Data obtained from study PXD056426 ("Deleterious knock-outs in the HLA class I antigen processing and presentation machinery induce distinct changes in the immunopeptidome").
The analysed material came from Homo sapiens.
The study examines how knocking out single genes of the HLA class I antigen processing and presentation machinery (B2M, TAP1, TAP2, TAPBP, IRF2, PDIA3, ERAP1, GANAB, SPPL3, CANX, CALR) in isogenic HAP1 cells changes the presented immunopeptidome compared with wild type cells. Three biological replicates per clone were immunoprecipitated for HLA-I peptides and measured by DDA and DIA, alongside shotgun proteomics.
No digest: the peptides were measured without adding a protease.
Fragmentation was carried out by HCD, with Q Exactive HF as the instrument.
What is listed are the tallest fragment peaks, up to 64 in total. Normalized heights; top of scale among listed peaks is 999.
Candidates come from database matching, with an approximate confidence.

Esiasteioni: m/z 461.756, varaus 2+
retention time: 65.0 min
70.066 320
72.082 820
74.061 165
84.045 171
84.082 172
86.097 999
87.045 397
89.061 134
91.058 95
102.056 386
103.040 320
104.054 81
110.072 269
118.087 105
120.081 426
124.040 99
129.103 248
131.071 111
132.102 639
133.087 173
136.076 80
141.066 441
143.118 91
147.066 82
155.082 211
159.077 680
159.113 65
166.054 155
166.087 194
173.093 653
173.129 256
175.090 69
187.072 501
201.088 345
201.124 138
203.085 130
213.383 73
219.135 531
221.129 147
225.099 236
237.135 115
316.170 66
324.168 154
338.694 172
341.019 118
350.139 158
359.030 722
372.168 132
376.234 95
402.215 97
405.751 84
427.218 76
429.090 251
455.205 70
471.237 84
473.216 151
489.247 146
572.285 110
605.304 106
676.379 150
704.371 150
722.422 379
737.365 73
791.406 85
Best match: AEFRTVSL, highly likely, 90%
Mods: none
Chemical formula: C41H67N11O13
Calculated monoisotopic mass: 921.4920 Da
Matched intensity: 41%
Bond coverage: 4 of 7
Taxon: Homo sapiens
Measured neutral mass: 921.497 Da
Stretches of unproven order: A1-E2, F3-T5
Annotation: 72.08: imm(V); 74.06: imm(T); 84.05: imm(E-18); 86.10: imm(L/I); 102.06: imm(E); 120.08: imm(F); 132.10: y1; 173.09: a2; 201.09: b2; 201.12: y2-18; 219.14: y2; 605.30: b5; 676.38: a6; 704.37: b6; 722.42: y6; 791.41: b7